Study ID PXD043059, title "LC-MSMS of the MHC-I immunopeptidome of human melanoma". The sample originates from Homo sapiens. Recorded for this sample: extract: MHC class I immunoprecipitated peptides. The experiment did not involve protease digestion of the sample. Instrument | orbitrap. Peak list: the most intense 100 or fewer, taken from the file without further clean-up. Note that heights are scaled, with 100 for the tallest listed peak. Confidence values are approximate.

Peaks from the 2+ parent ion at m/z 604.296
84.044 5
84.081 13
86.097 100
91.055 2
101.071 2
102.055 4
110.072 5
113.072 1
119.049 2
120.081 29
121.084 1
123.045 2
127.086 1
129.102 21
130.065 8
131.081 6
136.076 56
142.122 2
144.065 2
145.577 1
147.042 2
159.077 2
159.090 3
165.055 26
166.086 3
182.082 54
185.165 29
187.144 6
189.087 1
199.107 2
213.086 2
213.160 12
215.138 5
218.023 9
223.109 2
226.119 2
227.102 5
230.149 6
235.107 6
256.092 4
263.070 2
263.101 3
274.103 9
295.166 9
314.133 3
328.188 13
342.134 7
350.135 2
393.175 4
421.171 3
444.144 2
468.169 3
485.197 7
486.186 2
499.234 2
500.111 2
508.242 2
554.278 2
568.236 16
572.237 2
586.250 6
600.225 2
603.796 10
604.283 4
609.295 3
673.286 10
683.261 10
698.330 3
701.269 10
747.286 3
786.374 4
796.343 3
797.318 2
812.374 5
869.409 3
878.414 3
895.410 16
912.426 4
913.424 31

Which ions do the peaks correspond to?
84.044,imm. E-H2O
86.097,imm. L/I
102.055,imm. E
136.076,imm. Y
182.082,y1
185.165,a2
187.144,TL-CO internal
199.107,PE-CO internal
213.086,DP internal
213.160,b2
215.138,TL internal
227.102,PE internal
256.092,ESG-H2O internal
274.103,ESG internal
295.166,y2
314.133,PES internal
328.188,b3
485.197,PESGN internal
554.278,b5
586.250,PESGNT internal
698.330,b7
812.374,b8
895.410,b9-H2O
913.424,b9

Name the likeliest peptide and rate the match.
VIDPESGNTLY (0.99)

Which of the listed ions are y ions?
y1 and y2.

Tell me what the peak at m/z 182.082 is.
The peak at m/z 182.082 is y1: the last residue (Y), charge 1+.